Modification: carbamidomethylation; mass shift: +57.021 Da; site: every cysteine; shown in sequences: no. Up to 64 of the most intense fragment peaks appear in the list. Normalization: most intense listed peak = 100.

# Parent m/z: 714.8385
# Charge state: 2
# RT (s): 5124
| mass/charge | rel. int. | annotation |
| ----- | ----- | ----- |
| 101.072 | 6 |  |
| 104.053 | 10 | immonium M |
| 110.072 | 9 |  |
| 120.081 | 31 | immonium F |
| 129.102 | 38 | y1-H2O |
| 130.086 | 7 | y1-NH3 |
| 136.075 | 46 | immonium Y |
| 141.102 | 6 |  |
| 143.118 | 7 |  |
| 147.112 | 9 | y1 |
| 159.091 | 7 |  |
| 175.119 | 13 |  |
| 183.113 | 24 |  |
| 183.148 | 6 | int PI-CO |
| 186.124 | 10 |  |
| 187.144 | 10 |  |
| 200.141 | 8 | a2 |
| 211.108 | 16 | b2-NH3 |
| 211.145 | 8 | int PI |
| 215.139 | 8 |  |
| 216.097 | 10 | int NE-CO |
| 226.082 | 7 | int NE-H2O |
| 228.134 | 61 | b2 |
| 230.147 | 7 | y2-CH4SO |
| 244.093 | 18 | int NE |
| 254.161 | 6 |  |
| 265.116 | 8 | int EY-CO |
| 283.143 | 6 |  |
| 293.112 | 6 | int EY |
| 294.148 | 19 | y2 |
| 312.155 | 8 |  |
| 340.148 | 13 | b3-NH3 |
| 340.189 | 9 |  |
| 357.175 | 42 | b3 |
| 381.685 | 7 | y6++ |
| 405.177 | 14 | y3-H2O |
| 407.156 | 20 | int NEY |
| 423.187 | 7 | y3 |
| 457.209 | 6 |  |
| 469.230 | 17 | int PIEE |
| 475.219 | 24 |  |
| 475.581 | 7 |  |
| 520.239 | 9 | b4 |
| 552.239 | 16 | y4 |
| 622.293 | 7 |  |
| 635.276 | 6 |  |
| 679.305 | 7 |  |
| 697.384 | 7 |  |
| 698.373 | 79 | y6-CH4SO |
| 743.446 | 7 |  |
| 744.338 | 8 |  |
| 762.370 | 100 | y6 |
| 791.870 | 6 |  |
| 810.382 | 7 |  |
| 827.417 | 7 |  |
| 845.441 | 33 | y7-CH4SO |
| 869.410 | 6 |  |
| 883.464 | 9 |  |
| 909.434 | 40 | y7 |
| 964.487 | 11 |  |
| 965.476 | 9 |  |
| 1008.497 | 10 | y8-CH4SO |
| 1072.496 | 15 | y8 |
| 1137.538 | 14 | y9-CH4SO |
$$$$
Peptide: LNEYFPIEEM[Oxidation]K [very high]
Modified residues: oxidation on M10; Formula: C65H97N13O21S; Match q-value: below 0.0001; From protein: Thiol oxidation management factor putative acetyltransferase (BATR1942_03385, A0ABN3Z6Q2); Location: 7-17; Order taken from the database: L1-N2, P6-I7

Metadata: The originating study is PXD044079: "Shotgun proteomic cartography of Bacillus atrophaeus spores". The sample under study is from Bacillus atrophaeus ATCC 9372. Conditions of this sample: strain: ATCC 9372; material: spores; extract: SDS-PAGE single band, trypsin digest. The digesting enzyme was trypsin. The measurements were made on Q Exactive HF.